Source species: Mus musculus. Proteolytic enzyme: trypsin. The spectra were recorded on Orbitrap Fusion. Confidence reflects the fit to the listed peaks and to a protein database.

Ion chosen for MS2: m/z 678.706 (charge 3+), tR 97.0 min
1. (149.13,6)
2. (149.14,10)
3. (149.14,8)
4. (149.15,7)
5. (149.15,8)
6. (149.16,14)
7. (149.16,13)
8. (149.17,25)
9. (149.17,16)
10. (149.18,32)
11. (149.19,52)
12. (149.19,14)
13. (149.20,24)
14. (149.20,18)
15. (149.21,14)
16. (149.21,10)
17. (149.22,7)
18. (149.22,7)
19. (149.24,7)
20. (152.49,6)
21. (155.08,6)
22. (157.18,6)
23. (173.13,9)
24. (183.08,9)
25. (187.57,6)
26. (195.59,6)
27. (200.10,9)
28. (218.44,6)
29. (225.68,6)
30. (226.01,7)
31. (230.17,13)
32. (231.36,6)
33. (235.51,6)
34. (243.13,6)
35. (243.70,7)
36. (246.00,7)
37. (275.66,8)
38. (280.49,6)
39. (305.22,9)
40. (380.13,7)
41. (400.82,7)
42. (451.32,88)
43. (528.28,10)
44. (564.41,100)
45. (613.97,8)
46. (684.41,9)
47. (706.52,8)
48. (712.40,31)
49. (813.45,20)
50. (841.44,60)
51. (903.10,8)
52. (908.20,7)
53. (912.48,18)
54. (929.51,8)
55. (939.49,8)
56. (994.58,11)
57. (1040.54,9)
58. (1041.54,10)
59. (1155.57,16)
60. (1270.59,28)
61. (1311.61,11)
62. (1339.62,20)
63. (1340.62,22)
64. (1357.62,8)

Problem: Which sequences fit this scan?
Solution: IERELAEAQDDSILK[+304.2071]
Posterior probability: 0.99

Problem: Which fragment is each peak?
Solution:
y2: 564.41
y1: 451.32
b7: 841.44
b6: 712.40
b11: 1270.59
b12-H2O isotope: 1340.62
a7: 813.45
b12-H2O: 1339.62
b8: 912.48
b10: 1155.57
y6: 994.58
b4: 528.28
b9 isotope: 1041.54
intact tag: 305.22
int. AQ: 200.10
a6: 684.41
b9: 1040.54
b12: 1357.62
b2: 243.13

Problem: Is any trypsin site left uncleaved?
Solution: 1, namely after R3.

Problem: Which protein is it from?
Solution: ATP synthase F(0) complex subunit e, mitochondrial (Atp5me, Q06185), residues 57 to 71.

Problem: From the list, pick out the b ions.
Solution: b2, b4, b6, b7, b8, b9, b10, b11 and b12.